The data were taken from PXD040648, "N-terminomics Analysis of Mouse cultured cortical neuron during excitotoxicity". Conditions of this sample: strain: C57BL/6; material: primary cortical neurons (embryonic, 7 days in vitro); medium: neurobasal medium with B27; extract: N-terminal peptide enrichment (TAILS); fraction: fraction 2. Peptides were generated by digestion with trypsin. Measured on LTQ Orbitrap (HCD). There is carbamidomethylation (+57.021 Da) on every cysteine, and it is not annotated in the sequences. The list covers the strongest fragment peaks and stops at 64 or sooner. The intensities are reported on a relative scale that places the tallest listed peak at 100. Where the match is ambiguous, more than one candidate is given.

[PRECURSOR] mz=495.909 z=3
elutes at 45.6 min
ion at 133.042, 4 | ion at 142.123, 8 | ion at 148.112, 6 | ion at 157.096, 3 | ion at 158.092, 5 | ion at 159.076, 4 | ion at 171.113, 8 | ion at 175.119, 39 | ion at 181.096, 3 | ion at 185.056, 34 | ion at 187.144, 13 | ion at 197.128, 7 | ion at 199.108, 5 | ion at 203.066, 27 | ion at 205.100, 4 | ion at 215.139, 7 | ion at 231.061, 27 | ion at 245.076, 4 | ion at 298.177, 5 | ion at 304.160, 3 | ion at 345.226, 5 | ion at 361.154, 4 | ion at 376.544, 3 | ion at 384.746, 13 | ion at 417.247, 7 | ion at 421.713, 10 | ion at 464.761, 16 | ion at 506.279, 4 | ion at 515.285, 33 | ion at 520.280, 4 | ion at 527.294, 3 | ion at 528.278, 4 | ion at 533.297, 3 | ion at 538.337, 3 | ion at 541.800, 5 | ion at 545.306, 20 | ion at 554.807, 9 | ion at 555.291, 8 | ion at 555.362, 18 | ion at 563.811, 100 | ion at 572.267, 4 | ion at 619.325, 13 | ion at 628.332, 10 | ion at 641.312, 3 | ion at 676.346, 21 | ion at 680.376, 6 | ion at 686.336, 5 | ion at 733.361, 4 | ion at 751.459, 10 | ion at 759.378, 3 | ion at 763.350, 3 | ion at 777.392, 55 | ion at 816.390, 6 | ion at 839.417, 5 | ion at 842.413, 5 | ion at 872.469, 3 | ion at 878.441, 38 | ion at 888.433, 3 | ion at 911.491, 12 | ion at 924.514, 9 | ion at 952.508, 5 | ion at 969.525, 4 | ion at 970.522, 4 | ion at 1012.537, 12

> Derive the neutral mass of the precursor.
Result 1484.705 Da; calc: (m/z − 1.00728) × 3.

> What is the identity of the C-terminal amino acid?
R = arginine.

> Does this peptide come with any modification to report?
No reportable modification.

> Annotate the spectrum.
175.119: y1, 345.226: y3, 555.362: y5, 384.746: y7^2, 464.761: y8^2, 515.285: y9^2, 563.811: y10^2, 628.332: y11^2, 231.061: b2, 158.092: y1-NH3, 538.337: y5-NH3, 751.459: y7-NH3, 911.491: y8-NH3, 1012.537: y9-NH3, 506.279: y9-H2O^2, 554.807: y10-H2O^2, 619.325: y11-H2O^2, 203.066: a2, 171.113: internal LG, 181.096: internal PT-H2O, 199.108: internal PT, 245.076: internal DE, 133.042: immonium C(cam)

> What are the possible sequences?
DDEPTCGRPLGIR, almost certain